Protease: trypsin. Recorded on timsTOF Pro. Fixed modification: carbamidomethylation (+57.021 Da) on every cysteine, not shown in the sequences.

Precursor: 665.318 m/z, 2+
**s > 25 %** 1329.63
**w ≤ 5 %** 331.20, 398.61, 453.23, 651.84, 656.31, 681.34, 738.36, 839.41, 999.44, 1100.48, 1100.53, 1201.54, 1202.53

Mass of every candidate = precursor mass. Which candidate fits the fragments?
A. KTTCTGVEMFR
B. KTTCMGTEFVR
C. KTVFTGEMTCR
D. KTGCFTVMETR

Option: A; peptide: KTTCTGVEMFR. Compare the matched b and y ions: 8 for A, 5 for B, 2 for C and 2 for D.

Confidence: high
Labelled peaks: 453.23 -> y_3, 681.34 -> y_5, 738.36 -> y_6, 839.41 -> y_7, 999.44 -> y_8, 1100.48 -> y_9, 1201.54 -> y_10, 331.20 -> b_3, 656.31 -> p-18(2+), 1329.63 -> p